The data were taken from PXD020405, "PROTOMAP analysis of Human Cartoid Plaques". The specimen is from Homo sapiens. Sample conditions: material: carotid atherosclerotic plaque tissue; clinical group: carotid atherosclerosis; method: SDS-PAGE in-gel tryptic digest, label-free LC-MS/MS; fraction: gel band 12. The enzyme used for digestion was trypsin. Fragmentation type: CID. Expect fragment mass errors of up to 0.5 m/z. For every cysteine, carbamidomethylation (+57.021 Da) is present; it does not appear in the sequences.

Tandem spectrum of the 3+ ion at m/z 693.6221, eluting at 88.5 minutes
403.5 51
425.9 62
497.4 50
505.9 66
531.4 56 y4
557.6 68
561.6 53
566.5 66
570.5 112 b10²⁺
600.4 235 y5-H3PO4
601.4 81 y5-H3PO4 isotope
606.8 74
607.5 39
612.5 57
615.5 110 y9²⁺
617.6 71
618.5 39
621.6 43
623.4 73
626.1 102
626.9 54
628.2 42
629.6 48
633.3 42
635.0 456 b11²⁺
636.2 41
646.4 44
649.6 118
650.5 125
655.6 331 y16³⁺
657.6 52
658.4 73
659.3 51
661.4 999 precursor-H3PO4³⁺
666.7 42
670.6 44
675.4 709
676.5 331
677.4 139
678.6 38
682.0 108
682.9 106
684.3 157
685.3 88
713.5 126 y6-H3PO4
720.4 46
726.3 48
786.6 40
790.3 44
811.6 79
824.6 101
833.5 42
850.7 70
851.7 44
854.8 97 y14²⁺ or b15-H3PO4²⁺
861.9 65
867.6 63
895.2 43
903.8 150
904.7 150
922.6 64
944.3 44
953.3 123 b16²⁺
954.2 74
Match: NPCHNGGLCEEIS[+79.9663]QEVR - fairly high
Chemical formula: C79H128N27O33PS2; Monoisotopic mass: 2077.8347 Da; Precursor error: +4.7 ppm; Backbone bonds with an ion: 6 of 16; Source protein: Lactadherin (MFGE8, Q08431); Measured neutral mass: 2077.844 Da; Stretches of unproven order: P2-L8, C9-E10, I12-S13, Q14-V16